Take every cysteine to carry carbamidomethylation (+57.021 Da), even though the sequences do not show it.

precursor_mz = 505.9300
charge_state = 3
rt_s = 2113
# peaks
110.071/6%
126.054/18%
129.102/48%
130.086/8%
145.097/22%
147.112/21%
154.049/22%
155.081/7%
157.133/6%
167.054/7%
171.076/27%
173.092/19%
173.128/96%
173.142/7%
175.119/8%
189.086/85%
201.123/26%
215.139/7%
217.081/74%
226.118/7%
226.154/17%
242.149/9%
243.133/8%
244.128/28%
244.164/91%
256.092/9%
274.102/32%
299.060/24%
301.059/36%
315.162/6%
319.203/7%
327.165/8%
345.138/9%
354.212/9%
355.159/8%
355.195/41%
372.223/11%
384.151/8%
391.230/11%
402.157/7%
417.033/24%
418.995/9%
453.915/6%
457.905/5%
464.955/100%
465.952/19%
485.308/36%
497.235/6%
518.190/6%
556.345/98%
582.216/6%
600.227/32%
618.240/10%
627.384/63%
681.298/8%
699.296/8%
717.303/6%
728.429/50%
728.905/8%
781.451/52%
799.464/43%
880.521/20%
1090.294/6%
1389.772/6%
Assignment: SEGAN[Deamidated]GTVATAAIQPK (prob. 85%); else another sequence or form (prob. 15%)
Molecular formula: C63H106N18O25
Calculated mass: 1514.7577 Da
Intensity explained: 72%
Bond coverage: 12 of 15
Source protein: SH3 domain-containing kinase-binding protein 1 (SH3KBP1, Q96B97)
Residues: 193-208
Neutral mass: 1514.768 Da
Fragment matches:
y1-H2O: 129.102
y1-NH3: 130.086
int. AT-CO: 145.097
y1: 147.112
int. AT-H2O: 155.081
int. AT: 173.092
int. TV-CO: 173.128
a2: 189.086
int. TV: 201.123
b2: 217.081
int. QP: 226.118
y2-H2O: 226.154
int. IQ: 242.149
int. ATA: 244.128
y2: 244.164
b3-H2O: 256.092
b3: 274.102
b4: 345.138
y3-H2O: 354.212
y3-NH3: 355.195
y3: 372.223
y8-H2O^2: 391.230
y4: 485.308
y5: 556.345
b7-H2O: 600.227
b7: 618.240
y6: 627.384
b8-H2O: 699.296
b8: 717.303
y7: 728.429
y8-H2O: 781.451
y8: 799.464
y9-H2O: 880.521

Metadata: organism=Homo sapiens. Peptides were generated by digestion with trypsin. Fragmentation used: HCD.